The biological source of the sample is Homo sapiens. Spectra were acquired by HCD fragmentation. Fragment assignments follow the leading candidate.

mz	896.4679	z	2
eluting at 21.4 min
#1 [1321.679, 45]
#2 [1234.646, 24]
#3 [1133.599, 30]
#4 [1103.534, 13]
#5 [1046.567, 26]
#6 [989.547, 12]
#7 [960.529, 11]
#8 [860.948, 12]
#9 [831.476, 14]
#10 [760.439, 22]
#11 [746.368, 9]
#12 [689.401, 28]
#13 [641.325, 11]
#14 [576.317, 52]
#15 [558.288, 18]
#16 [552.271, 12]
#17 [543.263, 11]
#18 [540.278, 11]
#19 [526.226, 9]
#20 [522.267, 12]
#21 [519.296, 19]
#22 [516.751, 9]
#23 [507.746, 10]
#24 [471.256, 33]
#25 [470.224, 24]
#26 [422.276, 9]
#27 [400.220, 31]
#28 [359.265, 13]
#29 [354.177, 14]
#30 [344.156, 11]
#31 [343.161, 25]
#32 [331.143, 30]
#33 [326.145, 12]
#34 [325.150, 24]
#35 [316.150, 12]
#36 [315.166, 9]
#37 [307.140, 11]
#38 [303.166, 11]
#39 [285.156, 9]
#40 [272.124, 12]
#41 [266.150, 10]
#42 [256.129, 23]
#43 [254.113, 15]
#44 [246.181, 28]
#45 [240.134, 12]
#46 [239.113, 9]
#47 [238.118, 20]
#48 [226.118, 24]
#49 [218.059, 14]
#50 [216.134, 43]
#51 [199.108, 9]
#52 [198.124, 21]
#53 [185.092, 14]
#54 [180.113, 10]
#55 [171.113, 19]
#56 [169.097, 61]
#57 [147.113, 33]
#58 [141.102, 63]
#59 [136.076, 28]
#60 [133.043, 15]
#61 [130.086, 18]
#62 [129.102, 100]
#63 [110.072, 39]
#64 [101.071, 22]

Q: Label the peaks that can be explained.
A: 147.113 y(1), 246.181 y(2), 359.265 y(3), 519.296 y(4), 576.317 y(5), 689.401 y(6), 760.439 y(7), 831.476 y(8), 989.547 y(10), 1046.567 y(11), 1133.599 y(12), 1234.646 y(13), 1321.679 y(14), 860.948 y(18)²⁺, 169.097 b(2), 256.129 b(3), 343.161 b(4), 471.256 b(5), 558.288 b(6), 746.368 b(8), 516.751 b(12)²⁺, 1103.534 b(13), 552.271 b(13)²⁺, 129.102 y(1)-H2O, 130.086 y(1)-NH3, 238.118 b(3)-H2O, 325.150 b(4)-H2O, 540.278 b(6)-H2O, 641.325 b(7)-H2O, 507.746 b(12)-H2O²⁺, 543.263 b(13)-H2O²⁺, 141.102 a(2), 315.166 a(4), 171.113 int(LG), 185.092 int(PS), 198.124 int(SK-H2O), 216.134 int(SK), 218.059 int(GC[Carbamidomethyl]), 254.113 int(PSS-H2O), 272.124 int(PSS), 285.156 int(SSK-H2O), 303.166 int(SSK), 331.143 int(LGC[Carbamidomethyl]), 400.220 int(PSSK), 133.043 imm. C(cam)

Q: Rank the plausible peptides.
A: APSSKSTSGGTAALGC[Carbamidomethyl]LVK, confident, 99%

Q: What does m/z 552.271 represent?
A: Peak at m/z 552.271, assigned b(13)²⁺: the first 13 residues (APSSKSTSGGTAA), charge 2+.

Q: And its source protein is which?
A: Immunoglobulin gamma-1 heavy chain (P0DOX5), residues 131 to 149; the same sequence is also encoded elsewhere (other genes: 1).

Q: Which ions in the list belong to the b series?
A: b2, b3, b4, b5, b6, b8, b12 and b13.

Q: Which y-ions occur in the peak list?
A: y1, y2, y3, y4, y5, y6, y7, y8, y10, y11, y12, y13, y14 and y18.